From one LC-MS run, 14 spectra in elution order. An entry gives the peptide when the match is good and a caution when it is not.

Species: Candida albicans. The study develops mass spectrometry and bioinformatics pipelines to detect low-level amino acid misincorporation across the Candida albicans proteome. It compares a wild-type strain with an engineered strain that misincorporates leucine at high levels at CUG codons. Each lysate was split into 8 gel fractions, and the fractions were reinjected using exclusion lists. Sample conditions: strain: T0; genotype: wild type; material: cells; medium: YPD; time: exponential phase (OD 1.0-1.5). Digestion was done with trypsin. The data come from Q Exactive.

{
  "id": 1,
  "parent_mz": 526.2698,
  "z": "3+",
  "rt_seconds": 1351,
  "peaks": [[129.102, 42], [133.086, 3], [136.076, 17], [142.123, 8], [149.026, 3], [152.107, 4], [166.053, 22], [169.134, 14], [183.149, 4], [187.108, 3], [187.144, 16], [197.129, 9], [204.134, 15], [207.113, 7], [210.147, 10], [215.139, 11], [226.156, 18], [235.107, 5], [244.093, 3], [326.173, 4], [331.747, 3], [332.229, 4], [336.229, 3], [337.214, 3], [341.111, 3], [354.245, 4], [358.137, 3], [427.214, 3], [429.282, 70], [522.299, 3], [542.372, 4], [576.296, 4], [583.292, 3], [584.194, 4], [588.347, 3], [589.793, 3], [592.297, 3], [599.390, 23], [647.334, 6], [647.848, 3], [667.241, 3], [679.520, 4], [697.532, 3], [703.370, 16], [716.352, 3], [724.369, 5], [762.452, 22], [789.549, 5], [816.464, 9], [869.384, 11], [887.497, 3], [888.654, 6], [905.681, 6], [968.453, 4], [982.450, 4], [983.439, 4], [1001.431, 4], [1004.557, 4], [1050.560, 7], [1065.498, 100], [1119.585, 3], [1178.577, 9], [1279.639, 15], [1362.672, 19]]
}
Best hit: LTGGEDNQYGIPKK(+57.02)
Conf.: 0.55
Alternatives: LTGGEDNQYGIPK(+57.02)K (0.15); other (0.30)
Same sequence; the site is what is uncertain.
Annotation, taking the likeliest candidate:
204.134  y1
332.229  y2
429.282  y3
542.372  y4
599.390  y5
762.452  y6
1004.557  y8
1119.585  y9
1362.672  y12
215.139  b2
187.108  y1-NH3
197.129  b2-H2O
187.144  a2
244.093  internal GGE
358.137  internal DNQ
136.076  Imm-Y

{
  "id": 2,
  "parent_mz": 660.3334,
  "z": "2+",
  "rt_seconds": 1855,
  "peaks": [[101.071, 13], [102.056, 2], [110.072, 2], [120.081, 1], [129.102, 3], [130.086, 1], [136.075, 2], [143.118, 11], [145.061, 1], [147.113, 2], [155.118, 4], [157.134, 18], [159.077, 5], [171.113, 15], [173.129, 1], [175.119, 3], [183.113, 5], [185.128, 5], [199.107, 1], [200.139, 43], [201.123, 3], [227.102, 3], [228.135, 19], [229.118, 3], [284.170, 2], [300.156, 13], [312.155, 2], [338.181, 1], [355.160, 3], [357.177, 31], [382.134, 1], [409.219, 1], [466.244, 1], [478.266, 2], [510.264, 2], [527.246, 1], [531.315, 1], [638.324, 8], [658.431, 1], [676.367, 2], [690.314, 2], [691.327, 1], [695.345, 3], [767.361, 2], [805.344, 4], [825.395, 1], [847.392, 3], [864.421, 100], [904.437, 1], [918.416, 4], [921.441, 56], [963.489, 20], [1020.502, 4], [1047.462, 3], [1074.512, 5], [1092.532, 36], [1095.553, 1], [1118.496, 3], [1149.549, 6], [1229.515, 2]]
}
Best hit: (+57.02)-AVEVPEQTAYR
Conf.: 0.60
Alternatives: AVE(+57.02)VPEQTAYR (0.05); other (0.35)
Same sequence; the site is what is uncertain.
Annotation, taking the likeliest candidate:
175.119  y1
338.181  y2
409.219  y3
510.264  y4
638.324  y5
767.361  y6
864.421  y7
963.489  y8
1092.532  y9
228.135  b2
357.177  b3
847.392  y7-NH3
1074.512  y9-H2O
101.071  a1
200.139  a2
199.107  internal PE-CO
201.123  internal VE-CO
227.102  internal PE
229.118  internal VE
355.160  internal PEQ
527.246  internal PEQTA
102.056  Imm-E
136.075  Imm-Y

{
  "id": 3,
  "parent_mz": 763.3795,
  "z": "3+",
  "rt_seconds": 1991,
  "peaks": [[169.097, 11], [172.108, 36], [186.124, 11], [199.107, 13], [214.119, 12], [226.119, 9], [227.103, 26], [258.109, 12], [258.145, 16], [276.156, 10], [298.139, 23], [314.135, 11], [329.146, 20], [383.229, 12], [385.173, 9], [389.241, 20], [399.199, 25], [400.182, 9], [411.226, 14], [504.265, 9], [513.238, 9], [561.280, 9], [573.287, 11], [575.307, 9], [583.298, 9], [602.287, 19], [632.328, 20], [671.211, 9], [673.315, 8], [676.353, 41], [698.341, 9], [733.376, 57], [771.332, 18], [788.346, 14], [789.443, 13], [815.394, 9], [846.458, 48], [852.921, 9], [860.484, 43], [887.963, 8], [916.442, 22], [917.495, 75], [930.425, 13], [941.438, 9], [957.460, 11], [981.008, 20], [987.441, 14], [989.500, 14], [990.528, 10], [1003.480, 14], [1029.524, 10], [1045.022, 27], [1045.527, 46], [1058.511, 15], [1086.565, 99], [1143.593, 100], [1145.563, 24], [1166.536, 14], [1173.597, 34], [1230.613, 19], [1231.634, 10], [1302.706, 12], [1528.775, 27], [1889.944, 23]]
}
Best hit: AAADAGKTEDKSPEAITAD(+57.02)LEK
Conf.: 0.60
Alternatives: AAADAGKTEDKSPE(+57.02)AITADLEK (0.05); other (0.35)
Same sequence; the site is what is uncertain.
Annotation, taking the likeliest candidate:
276.156  y2
389.241  y3
561.280  y4
632.328  y5
733.376  y6
846.458  y7
917.495  y8
1143.593  y10
1230.613  y11
214.119  b3
329.146  b4
400.182  b5
815.394  b9
930.425  b10
1058.511  b11
258.145  y2-H2O
1029.524  y9-NH3
399.199  b9-H2O^2+
941.438  b19-H2O^2+
186.124  a3
258.109  internal AAD
298.139  internal PEA
314.135  internal SPE
385.173  internal SPEA
411.226  internal PEAI

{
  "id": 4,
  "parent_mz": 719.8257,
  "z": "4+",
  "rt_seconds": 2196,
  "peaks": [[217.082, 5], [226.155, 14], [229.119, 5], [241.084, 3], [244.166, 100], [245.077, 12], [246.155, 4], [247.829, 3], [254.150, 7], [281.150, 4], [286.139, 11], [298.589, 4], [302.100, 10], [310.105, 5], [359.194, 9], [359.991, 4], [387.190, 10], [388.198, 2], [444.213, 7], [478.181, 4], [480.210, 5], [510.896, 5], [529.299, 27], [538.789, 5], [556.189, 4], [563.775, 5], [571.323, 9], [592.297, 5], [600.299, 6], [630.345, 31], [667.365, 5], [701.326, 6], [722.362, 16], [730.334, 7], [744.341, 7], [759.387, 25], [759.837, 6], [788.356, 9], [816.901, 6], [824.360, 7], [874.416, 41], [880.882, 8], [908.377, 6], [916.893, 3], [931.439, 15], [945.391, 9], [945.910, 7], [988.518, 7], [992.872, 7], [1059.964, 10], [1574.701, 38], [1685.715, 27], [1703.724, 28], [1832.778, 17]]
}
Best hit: unknown

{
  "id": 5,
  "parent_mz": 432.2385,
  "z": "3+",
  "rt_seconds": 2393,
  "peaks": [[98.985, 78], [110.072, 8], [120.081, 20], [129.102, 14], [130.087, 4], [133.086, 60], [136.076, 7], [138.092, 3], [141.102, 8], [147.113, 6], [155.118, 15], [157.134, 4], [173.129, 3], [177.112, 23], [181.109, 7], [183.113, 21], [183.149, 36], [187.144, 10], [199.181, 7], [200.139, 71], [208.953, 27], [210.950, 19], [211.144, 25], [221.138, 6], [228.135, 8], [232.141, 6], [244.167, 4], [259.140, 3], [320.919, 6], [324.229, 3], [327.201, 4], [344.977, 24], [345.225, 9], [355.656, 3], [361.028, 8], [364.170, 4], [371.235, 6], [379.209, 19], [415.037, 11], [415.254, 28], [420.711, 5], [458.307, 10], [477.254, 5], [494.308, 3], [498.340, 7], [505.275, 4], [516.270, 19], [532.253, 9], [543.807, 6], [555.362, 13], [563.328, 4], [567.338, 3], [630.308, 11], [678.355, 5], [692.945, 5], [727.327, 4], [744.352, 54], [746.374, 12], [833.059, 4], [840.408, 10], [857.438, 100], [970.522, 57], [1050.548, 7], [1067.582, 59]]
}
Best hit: no peptide assigned

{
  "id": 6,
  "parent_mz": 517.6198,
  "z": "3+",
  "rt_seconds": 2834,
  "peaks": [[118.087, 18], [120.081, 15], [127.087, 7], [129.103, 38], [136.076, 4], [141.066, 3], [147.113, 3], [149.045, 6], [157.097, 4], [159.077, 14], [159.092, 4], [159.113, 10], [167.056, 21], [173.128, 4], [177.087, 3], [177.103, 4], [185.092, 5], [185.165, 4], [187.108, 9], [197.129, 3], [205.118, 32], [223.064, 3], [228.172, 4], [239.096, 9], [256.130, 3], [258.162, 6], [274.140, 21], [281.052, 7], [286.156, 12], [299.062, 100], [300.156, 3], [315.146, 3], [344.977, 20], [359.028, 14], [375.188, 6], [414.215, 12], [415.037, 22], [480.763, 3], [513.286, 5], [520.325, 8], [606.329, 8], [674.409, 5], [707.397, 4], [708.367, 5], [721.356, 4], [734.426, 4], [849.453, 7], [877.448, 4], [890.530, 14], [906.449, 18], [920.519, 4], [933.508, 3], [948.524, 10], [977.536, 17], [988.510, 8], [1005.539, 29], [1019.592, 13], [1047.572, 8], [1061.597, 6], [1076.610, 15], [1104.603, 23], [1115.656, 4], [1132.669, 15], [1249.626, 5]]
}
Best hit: KVSSGFKDVVLE(+57.02)SV
Conf.: 0.30
Alternatives: KVSSGFKD(+57.02)VVLESV (0.30); other (0.40)
Same sequence; the site is what is uncertain.
Annotation, taking the likeliest candidate:
118.087  y1
205.118  y2
228.172  b2
606.329  b6
734.426  b7
849.453  b8
948.524  b9
1047.572  b10
187.108  y2-H2O
920.519  a9
1019.592  a10
120.081  Imm-F

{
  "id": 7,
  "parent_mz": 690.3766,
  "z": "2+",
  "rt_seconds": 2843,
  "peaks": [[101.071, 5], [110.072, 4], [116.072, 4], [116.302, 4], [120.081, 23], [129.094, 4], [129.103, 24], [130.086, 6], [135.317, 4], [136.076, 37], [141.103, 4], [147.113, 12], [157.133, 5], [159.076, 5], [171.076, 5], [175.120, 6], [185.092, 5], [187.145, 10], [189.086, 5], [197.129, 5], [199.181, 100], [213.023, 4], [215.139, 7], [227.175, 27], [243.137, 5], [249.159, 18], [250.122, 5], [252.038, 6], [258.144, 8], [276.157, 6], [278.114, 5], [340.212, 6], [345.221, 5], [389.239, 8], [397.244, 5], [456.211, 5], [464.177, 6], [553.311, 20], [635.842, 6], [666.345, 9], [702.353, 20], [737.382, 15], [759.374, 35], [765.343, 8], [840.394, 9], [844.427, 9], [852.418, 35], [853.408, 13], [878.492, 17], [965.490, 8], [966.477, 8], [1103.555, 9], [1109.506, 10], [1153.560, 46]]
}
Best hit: LISTIN(+0.98)ANYIEK
Conf.: 0.99
Annotation:
147.113  y1
276.157  y2
389.239  y3
666.345  y5
737.382  y6
965.490  y8
227.175  b2
129.103  y1-H2O
130.086  y1-NH3
258.144  y2-H2O
397.244  b4-H2O
199.181  a2
171.076  internal ST-H2O
187.145  internal TI-CO
189.086  internal ST
197.129  internal TI-H2O
215.139  internal TI
278.114  internal NY
464.177  internal N(+0.98)ANY
136.076  Imm-Y

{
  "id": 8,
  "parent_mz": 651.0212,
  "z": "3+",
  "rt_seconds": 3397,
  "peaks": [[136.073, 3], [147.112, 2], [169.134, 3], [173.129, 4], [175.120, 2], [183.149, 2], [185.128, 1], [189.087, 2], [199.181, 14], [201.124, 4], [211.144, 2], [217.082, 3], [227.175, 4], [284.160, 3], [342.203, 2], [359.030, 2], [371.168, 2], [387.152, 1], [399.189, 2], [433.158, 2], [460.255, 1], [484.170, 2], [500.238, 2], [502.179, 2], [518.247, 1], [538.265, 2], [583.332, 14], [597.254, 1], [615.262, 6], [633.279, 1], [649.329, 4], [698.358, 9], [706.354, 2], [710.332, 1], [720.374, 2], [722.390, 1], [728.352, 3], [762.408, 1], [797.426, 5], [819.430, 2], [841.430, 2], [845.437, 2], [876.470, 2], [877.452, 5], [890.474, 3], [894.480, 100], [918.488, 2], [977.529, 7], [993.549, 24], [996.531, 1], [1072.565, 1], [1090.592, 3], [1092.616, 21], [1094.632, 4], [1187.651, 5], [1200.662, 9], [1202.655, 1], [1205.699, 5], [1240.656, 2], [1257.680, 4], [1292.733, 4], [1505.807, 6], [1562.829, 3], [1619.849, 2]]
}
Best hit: LLDTDTSIVVPVDTH(+57.02)IR
Conf.: 0.70
Alternatives: other (0.30)
Annotation:
175.120  y1
583.332  y4
698.358  y5
797.426  y6
894.480  y7
993.549  y8
1092.616  y9
1205.699  y10
1292.733  y11
227.175  b2
342.203  b3
876.470  y7-H2O
877.452  y7-NH3
728.352  b7-H2O
841.430  b8-H2O
199.181  a2
173.129  internal SI-CO
189.087  internal TS
201.124  internal SI
217.082  internal DT
433.158  internal DTDT

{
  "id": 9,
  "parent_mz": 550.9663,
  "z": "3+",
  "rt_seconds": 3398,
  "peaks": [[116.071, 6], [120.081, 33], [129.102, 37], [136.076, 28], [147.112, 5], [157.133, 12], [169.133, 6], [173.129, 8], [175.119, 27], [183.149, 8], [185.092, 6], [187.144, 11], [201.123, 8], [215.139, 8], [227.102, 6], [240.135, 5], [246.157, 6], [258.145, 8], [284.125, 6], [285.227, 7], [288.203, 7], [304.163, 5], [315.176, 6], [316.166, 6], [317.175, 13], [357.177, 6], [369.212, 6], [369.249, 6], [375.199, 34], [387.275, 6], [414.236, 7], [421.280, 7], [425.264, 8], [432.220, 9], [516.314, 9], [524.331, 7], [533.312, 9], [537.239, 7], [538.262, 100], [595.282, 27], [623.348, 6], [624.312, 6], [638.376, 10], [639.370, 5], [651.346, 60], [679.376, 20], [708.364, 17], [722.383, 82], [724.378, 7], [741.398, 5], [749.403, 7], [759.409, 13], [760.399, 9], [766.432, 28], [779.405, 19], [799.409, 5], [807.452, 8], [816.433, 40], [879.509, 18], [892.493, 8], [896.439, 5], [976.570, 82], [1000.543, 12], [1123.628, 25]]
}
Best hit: (+57.02)-FKLSPEGIAIYAER
Conf.: 0.35
Alternatives: FK(+57.02)LSPEGIAIYAER (0.35); other (0.30)
Same sequence; the site is what is uncertain.
Annotation, taking the likeliest candidate:
175.119  y1
304.163  y2
375.199  y3
538.262  y4
651.346  y5
722.383  y6
892.493  y8
533.312  b4
759.409  b6
816.433  b7
1000.543  b9
317.175  y5-H2O^2+
315.176  b2-H2O
316.166  b2-NH3
741.398  b6-H2O
799.409  b7-NH3
173.129  internal LS-CO
185.092  internal SP
201.123  internal LS
227.102  internal PE
284.125  internal PEG
120.081  Imm-F
136.076  Imm-Y

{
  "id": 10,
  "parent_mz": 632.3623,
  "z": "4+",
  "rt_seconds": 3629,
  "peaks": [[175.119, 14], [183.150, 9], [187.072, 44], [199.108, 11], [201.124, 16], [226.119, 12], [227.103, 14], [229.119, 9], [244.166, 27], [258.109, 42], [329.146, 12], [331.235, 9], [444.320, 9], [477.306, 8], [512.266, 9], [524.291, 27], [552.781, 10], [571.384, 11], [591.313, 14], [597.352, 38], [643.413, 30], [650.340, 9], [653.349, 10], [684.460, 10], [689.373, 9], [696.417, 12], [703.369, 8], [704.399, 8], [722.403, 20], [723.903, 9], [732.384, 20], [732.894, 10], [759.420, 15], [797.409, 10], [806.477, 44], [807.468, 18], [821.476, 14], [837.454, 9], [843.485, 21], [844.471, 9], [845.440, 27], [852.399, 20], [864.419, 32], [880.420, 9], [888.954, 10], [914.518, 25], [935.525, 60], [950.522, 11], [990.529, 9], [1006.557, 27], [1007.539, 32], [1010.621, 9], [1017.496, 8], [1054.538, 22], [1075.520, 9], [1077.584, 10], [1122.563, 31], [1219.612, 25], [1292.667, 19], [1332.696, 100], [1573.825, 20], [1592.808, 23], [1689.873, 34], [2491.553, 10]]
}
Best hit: NKDKVHD(+57.02)LDPLLAGPTAIITIPK
Conf.: 0.30
Alternatives: NKDKVHDLD(+57.02)PLLAGPTAIITIPK (0.25); NKDKVH(+57.02)DLDPLLAGPTAIITIPK (0.10); NKD(+57.02)KVHDLDPLLAGPTAIITIPK (0.05); other (0.30)
Same sequence; the site is what is uncertain.
Annotation, taking the likeliest candidate:
244.166  y2
571.384  y5
684.460  y6
477.306  y9^2+
1010.621  y10
722.403  b6
1007.539  b8
1122.563  b9
1219.612  b10
1332.696  b11
1573.825  b14
591.313  b16^3+
226.119  b2-NH3
552.781  b9-H2O^2+

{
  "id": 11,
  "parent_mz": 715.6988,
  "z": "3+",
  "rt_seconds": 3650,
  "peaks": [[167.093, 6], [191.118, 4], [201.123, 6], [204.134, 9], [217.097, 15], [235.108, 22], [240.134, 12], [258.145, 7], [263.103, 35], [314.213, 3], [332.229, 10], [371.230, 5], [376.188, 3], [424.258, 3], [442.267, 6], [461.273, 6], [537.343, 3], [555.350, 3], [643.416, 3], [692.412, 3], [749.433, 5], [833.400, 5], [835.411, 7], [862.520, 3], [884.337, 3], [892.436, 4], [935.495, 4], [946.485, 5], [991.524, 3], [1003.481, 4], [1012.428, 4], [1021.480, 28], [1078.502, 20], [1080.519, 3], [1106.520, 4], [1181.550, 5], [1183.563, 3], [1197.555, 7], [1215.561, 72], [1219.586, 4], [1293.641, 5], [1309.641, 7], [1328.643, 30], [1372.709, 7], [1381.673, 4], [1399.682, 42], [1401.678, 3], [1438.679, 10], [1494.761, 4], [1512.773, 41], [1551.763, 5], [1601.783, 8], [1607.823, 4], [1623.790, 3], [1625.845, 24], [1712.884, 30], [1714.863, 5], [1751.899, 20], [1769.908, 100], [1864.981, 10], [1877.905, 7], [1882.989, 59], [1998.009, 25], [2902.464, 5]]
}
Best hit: FDLGSLLALHGEGSTE(+57.02)EKGK
Conf.: 0.65
Alternatives: other (0.35)
Annotation:
204.134  y2
332.229  y3
461.273  y4
835.411  y7
892.436  y8
1021.480  y9
1078.502  y10
1215.561  y11
1328.643  y12
1399.682  y13
1512.773  y14
1625.845  y15
1712.884  y16
1769.908  y17
1882.989  y18
1998.009  y19
263.103  b2
376.188  b3
1197.555  y11-H2O
1381.673  y13-H2O
1494.761  y14-H2O
1751.899  y17-H2O
1864.981  y18-H2O
235.108  a2
201.123  internal SL
240.134  internal EK-H2O
258.145  internal EK
371.230  internal LGSL

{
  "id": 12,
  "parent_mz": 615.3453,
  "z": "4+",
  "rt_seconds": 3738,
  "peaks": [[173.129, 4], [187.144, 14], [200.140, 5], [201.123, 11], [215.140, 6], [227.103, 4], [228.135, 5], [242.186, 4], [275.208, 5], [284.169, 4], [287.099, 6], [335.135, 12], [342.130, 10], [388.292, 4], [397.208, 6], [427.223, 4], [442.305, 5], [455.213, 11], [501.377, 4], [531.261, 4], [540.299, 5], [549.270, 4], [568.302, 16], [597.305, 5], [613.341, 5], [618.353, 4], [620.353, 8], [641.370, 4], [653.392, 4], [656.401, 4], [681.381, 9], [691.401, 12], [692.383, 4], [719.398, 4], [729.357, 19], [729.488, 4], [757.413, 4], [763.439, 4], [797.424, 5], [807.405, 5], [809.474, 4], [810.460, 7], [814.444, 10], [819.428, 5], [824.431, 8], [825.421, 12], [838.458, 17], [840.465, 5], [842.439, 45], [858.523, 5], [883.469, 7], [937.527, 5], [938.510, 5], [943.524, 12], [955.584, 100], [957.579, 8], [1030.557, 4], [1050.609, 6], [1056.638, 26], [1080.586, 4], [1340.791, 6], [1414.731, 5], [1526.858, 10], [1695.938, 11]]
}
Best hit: (+57.02)-DNTKVNLIYGNLTPEDILLKK
Conf.: 0.40
Alternatives: D(+57.02)NTKVNLIYGNLTPEDILLKK (0.30); other (0.30)
Same sequence; the site is what is uncertain.
Annotation, taking the likeliest candidate:
275.208  y2
388.292  y3
501.377  y4
729.488  y6
955.584  y8
1056.638  y9
1340.791  y12
287.099  b2
729.357  b6
842.439  b7
597.305  b5-H2O
824.431  b7-H2O
814.444  a7
187.144  internal LT-CO
200.140  internal NL-CO
215.140  internal LT
227.103  internal PE
228.135  internal NL
242.186  internal LK
335.135  internal YGN
342.130  internal PED
455.213  internal PEDI
568.302  internal PEDIL
681.381  internal PEDILL

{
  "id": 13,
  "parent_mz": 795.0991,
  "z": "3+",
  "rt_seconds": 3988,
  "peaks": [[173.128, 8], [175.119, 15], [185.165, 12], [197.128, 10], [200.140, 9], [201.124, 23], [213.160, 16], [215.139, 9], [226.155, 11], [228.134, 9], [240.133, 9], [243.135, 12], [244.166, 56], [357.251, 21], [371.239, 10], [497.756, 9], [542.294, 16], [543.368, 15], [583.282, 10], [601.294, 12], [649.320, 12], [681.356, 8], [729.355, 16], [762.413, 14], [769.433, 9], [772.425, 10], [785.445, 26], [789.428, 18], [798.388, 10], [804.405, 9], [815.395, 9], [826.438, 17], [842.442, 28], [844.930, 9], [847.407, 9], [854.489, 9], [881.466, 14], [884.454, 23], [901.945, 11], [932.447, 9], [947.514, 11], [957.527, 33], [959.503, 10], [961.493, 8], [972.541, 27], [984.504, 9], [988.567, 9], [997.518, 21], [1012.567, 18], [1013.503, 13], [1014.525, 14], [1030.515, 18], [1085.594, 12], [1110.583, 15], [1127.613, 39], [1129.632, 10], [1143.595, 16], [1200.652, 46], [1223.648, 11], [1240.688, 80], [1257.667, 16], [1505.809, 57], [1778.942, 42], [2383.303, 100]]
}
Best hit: AN(+0.98)GTKQQITSIIDNLNKADLPK
Conf.: 0.90
Annotation:
244.166  y2
357.251  y3
785.445  y7
1012.567  y9
1127.613  y10
1240.688  y11
601.294  b6
729.355  b7
842.442  b8
1030.515  b10
1143.595  b11
226.155  y2-H2O
1110.583  y10-NH3
1223.648  y11-NH3
762.413  y14-H2O^2+
583.282  b6-H2O
1013.503  b10-NH3
947.514  b18-H2O^2+
789.428  precursor-NH3^3+

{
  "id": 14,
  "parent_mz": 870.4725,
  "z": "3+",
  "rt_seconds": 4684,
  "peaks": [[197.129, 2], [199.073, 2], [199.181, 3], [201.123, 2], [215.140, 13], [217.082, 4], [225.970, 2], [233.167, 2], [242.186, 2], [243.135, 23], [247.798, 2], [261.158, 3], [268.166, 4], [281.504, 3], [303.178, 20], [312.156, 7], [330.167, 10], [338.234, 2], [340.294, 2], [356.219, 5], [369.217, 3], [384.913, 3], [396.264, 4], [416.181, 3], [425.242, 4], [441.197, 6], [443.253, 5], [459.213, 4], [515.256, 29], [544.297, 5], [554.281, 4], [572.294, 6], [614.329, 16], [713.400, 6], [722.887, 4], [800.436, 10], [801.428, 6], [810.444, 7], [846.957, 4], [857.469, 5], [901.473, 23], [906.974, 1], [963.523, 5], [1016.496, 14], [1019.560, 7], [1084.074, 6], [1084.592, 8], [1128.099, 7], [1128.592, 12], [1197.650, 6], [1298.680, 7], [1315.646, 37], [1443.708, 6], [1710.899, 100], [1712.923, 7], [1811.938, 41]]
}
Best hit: IELSELLTPGLKGELDTSVVPN(+0.98)GAR
Conf.: 0.98
Annotation:
303.178  y3
515.256  y5
614.329  y6
713.400  y7
800.436  y8
901.473  y9
1016.496  y10
1315.646  y13
1710.899  y17
1811.938  y18
1019.560  y20^2+
1084.074  y21^2+
243.135  b2
356.219  b3
443.253  b4
572.294  b5
846.957  y17-H2O^2+
425.242  b4-H2O
554.281  b5-H2O
215.140  a2
544.297  a5
197.129  internal VP
199.073  internal SE-H2O
201.123  internal LS
217.082  internal SE
242.186  internal LK
268.166  internal PGL
312.156  internal VPN(+0.98)
330.167  internal ELS